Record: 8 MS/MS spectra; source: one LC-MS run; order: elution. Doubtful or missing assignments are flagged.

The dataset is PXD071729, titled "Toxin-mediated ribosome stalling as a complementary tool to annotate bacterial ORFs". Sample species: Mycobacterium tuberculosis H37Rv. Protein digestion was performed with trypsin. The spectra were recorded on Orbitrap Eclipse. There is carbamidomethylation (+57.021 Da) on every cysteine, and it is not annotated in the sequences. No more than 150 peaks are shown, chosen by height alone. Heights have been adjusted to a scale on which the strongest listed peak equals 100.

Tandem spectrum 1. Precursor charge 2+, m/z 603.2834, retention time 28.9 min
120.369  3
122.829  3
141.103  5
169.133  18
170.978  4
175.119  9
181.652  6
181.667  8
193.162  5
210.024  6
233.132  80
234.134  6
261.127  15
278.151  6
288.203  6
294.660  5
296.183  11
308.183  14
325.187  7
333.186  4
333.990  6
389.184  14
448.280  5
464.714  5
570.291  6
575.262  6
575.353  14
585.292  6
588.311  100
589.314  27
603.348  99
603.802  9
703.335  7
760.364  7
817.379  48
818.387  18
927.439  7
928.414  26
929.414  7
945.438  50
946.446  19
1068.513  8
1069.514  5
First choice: M(ox)IQGGDPTGTGR
Confidence: 99%
Annotation: 588.311 = y6, 233.132 = a2, 945.438 = y10, 817.379 = y9, 589.314 = y6 isotope, 928.414 = y10-NH3, 946.446 = y10 isotope, 818.387 = y9 isotope, 261.127 = b2, 389.184 = b3, 175.119 = y1, 760.364 = y8, 703.335 = y7, 929.414 = y10-NH3 isotope, 927.439 = y10-H2O, 325.187 = b3-CH4SO, 234.134 = a2 isotope, 570.291 = y6-H2O, 294.660 = y6++, 464.714 = y10-NH3++, 333.186 = y3

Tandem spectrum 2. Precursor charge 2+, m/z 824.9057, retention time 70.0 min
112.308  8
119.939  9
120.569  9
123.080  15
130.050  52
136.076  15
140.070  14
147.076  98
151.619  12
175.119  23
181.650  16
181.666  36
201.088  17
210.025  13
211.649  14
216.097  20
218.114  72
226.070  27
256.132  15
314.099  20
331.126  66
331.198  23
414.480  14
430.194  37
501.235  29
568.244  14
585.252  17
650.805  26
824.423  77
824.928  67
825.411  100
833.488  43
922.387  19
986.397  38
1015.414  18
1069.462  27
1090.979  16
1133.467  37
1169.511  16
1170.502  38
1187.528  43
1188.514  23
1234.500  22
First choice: TNDVAGDGTTTATILAQ
Confidence: 90%
Annotation: 147.076 = y1, 218.114 = y2, 331.126 = b3, 130.050 = y1-NH3, 1187.528 = b13-H2O, 430.194 = b4, 501.235 = b5, 1188.514 = b13-NH3, 331.198 = y3, 216.097 = b2, 314.099 = b3-NH3, 201.088 = y2-NH3

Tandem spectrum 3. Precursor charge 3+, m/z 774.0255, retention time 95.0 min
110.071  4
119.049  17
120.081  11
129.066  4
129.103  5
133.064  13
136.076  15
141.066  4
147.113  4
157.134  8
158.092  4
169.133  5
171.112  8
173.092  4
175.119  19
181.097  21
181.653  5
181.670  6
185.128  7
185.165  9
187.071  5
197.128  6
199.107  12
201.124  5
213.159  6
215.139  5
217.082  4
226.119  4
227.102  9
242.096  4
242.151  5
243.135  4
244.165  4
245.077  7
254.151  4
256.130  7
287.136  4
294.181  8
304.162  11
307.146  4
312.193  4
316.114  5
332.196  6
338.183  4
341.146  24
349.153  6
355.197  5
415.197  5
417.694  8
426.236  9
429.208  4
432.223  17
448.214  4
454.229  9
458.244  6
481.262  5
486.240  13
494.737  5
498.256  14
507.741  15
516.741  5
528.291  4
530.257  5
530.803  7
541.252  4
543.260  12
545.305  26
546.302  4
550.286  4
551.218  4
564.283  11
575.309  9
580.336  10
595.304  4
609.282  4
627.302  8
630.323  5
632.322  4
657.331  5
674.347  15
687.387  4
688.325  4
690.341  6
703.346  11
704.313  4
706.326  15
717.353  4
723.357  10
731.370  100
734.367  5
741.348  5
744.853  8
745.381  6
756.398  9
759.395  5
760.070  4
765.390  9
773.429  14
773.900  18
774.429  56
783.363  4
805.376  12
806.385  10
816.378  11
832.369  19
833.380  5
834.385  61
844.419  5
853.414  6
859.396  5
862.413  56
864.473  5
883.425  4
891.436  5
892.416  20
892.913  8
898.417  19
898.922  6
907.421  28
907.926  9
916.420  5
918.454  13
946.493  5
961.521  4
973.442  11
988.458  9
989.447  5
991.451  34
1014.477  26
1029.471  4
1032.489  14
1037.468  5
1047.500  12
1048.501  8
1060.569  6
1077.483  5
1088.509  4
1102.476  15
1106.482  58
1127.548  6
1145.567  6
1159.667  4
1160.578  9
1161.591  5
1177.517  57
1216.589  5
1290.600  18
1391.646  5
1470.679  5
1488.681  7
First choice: M(ox)PS(-h2o)AVGYQPTLADEMGELQER
Confidence: 75%
Annotation: 731.370 = y6, 1106.482 = y9, 1177.517 = y10, 862.413 = y7, 991.451 = y8, 545.305 = y4, 181.097 = b2-CH4SO, 832.369 = b8, 175.119 = y1, 1290.600 = y11, 432.223 = y3, 674.347 = y5, 136.076 = immonium Y, 498.256 = int(PTLAD), 973.442 = y8-H2O, 304.162 = y2, 744.853 = y13++, 627.302 = int(PTLADE), 294.181 = int(PTL-H2O), 349.153 = int(GYQ), 316.114 = int(ADE), 415.197 = y3-NH3, 833.380 = b8 isotope, 1470.679 = y13-H2O, 1391.646 = y12, 287.136 = y2-NH3, 312.193 = int(PTL), 704.313 = b7, 158.092 = y1-NH3

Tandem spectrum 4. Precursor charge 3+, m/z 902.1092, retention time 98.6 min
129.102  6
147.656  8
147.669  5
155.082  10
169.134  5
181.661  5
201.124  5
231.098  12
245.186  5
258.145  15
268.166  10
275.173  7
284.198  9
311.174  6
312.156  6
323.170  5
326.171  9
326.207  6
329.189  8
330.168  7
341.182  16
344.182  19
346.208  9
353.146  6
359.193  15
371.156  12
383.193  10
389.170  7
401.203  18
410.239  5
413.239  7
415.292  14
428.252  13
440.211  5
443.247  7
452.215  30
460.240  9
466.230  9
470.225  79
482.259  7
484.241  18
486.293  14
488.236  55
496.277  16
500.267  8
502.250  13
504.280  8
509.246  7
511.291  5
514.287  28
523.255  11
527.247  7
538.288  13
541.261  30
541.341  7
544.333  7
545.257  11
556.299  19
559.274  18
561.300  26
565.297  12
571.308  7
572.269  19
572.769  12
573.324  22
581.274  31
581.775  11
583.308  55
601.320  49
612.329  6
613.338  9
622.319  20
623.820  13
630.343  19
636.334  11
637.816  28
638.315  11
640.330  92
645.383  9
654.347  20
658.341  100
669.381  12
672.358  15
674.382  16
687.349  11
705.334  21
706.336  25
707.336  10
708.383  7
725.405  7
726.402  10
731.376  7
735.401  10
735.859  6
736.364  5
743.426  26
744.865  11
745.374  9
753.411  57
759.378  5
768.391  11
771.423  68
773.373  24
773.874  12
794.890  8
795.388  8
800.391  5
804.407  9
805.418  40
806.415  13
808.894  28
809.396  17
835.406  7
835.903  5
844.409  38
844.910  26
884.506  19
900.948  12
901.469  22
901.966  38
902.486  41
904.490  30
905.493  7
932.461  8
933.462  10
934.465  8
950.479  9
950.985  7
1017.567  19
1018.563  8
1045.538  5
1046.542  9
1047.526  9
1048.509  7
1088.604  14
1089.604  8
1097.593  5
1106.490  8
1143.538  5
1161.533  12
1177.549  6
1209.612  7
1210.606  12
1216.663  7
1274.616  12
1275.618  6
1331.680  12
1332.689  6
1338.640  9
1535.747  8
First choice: KAAAAELADWMQSPEGQASSLESIGR isolated at M+1
Confidence: 40%
Annotation: 561.300 = y5, 773.373 = y15++, 674.382 = y6, 773.874 = y15++ isotope, 726.402 = b8, 1047.526 = y10, 460.240 = y9++, 413.239 = b5, 735.859 = b14++, 736.364 = b14++ isotope

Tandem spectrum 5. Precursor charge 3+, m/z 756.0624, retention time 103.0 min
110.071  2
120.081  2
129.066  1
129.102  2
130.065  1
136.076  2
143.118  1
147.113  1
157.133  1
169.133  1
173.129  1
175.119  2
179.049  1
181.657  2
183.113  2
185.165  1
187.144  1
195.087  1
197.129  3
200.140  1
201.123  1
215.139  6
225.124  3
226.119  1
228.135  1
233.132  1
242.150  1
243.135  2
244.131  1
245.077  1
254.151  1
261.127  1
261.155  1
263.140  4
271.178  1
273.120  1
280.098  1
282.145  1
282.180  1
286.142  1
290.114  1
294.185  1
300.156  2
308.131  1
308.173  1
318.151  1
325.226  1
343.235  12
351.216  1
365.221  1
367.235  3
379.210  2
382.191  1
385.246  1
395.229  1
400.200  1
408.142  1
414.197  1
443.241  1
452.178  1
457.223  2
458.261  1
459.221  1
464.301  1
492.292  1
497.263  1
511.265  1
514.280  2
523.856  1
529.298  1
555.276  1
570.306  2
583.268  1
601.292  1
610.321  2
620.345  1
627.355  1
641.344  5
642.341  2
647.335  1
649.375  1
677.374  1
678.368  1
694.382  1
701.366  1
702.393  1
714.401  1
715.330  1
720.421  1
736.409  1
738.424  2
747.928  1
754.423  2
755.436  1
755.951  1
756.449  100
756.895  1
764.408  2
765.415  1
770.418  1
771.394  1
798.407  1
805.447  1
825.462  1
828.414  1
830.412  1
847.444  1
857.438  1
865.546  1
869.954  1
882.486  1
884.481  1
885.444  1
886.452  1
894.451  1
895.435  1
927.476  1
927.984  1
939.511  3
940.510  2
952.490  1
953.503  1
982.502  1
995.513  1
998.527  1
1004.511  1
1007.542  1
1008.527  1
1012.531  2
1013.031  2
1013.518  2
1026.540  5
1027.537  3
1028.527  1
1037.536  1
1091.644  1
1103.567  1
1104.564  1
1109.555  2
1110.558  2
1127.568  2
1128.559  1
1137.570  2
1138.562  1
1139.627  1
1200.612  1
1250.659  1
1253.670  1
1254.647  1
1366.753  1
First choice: ELGIDEDKLNISGGAIALGHPF
Confidence: 99%
Annotation: 215.139 = a2, 1026.540 = y11, 641.344 = y6, 263.140 = y2, 1027.537 = y11 isotope, 939.511 = y10, 225.124 = b2-H2O, 379.210 = int(ALGH), 300.156 = b3, 1012.531 = y20++, 570.306 = y5, 754.423 = y7, 1109.555 = b10-H2O, 1013.518 = b9, 110.071 = immonium H, 940.510 = y10 isotope, 120.081 = immonium F, 457.223 = y4, 243.135 = b2, 1127.568 = b10, 1110.558 = b10-H2O isotope, 1013.031 = y20++ isotope, 995.513 = b9-H2O, 308.173 = int(LGH), 1253.670 = y13, 927.476 = y18++, 882.486 = y9, 400.200 = y3, 927.984 = y18++ isotope, 395.229 = b4-H2O, 1008.527 = y11-H2O, 825.462 = y8, 1139.627 = y12, 286.142 = int(GID), 747.928 = y15++, 805.447 = y16++, 242.150 = int(GAI), 1366.753 = y14, 273.120 = int(SGGA), 382.191 = y3-H2O, 282.145 = b3-H2O, 555.276 = b10-H2O++

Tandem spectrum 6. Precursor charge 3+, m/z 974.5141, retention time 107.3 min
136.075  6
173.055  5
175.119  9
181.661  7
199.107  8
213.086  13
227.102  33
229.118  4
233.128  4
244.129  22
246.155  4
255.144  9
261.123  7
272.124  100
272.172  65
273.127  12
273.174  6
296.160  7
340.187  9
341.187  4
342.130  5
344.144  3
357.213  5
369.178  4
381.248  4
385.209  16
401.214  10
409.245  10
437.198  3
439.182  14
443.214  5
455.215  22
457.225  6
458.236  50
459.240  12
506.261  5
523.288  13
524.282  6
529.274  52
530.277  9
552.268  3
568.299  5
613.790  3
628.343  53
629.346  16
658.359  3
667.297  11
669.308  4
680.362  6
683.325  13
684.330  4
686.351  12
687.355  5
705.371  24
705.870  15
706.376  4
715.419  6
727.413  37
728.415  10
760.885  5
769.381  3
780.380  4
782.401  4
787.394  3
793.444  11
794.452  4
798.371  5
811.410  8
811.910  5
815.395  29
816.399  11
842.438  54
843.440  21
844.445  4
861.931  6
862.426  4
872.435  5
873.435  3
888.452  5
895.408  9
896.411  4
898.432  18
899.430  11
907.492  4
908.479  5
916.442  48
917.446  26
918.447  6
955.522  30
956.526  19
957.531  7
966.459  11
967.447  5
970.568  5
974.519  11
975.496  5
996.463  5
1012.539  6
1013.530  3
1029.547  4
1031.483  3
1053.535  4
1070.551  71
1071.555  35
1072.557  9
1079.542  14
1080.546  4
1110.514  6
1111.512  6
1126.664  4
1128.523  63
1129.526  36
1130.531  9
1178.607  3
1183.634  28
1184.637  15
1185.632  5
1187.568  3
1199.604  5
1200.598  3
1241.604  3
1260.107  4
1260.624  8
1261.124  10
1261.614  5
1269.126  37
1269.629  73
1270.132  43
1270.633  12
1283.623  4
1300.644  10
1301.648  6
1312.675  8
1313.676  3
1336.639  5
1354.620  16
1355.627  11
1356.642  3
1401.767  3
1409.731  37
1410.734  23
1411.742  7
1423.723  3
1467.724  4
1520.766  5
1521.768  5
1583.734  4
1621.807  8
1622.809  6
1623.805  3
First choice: PYIGADKPAVILYPSGTVISFDELEAR
Confidence: 35%
Annotation: 842.438 = b8, 843.440 = b8 isotope, 1079.542 = y9, 966.459 = y8, 793.444 = b15++, 974.519 = p+++, 175.119 = y1, 261.123 = b2, 136.075 = immonium Y, 1012.539 = b10, 1520.766 = y14, 760.885 = y14++, 1521.768 = y14 isotope, 246.155 = y2, 233.128 = a2, 1080.546 = y9 isotope, 844.445 = b8 2nd isotope, 1401.767 = b13, 1178.607 = y10, 1423.723 = y13, 1013.530 = b20-NH3++

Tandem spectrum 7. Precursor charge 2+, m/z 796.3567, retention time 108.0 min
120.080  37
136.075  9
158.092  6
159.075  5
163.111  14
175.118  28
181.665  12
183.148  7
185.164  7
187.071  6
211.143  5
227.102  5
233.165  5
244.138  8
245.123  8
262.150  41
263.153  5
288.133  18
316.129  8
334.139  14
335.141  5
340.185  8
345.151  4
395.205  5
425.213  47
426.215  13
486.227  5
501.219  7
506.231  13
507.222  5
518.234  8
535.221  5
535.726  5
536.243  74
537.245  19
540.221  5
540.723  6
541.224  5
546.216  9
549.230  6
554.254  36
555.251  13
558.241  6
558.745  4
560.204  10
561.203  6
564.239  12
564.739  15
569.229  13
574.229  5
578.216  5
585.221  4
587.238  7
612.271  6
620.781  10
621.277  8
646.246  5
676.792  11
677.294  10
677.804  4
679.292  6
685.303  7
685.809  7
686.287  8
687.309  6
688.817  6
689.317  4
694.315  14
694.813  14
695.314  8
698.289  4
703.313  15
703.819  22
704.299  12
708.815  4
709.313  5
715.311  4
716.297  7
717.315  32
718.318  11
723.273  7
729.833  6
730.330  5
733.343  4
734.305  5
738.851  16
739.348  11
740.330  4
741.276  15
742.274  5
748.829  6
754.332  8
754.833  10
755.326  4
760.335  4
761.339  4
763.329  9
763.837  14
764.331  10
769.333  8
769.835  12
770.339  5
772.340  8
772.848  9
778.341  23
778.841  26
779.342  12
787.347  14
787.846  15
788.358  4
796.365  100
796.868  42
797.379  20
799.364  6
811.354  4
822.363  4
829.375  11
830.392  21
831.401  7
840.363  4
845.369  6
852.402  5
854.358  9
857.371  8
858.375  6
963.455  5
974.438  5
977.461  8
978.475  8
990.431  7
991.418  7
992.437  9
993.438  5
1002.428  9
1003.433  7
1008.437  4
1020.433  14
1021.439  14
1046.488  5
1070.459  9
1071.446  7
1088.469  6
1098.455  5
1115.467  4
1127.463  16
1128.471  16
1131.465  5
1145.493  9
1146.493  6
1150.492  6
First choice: DAFLGSFLYEYSR with an aluminium ion in place of three protons (+23.958 Da) (unlocalised)
Confidence: 90%
Annotation: 425.213 = y3, 262.150 = y2, 120.080 = immonium F, 175.118 = y1, 703.819 = y11++ isotope, 1127.463 = y9-H2O, 1128.471 = y9-H2O isotope, 741.276 = y5, 703.313 = y11++, 564.739 = y9-H2O++ isotope, 787.846 = p-NH3++, 334.139 = b3, 694.315 = y11-H2O++, 694.813 = y11-H2O++ isotope, 787.347 = p-H2O++, 426.215 = y3 isotope, 564.239 = y9-H2O++, 620.781 = y10-H2O++, 560.204 = y4-H2O, 136.075 = immonium Y, 1145.493 = y9, 1070.459 = y8-H2O, 854.358 = y6, 316.129 = b3-H2O, 244.138 = y2-H2O, 695.314 = y11-H2O++ 2nd isotope, 245.123 = y2-NH3, 723.273 = y5-H2O, 501.219 = y7++, 561.203 = y4-H2O isotope, 1146.493 = y9 isotope, 158.092 = y1-NH3, 729.833 = y12-H2O++, 1088.469 = y8, 187.071 = b2, 742.274 = y5 isotope, 159.075 = a2, 730.330 = y12-H2O++ isotope, 335.141 = b3 isotope, 263.153 = y2 isotope, 578.216 = y4, 486.227 = b5-H2O, 535.726 = y8-H2O++

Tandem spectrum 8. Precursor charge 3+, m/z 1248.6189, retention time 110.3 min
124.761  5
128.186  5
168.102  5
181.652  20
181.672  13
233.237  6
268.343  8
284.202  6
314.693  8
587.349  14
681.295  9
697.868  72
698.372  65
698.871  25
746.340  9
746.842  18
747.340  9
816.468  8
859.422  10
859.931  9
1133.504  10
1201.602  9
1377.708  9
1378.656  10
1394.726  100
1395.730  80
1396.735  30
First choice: LDIDGSCSTNDTVLLLSSGASEIPPAQADLDEAVLR isolated at M+1
Confidence: 60%
Annotation: 1394.726 = y13, 1395.730 = y13 isotope, 697.868 = y13++, 698.372 = y13++ isotope, 1396.735 = y13 2nd isotope, 698.871 = y13++ 2nd isotope, 587.349 = y5, 1377.708 = y13-NH3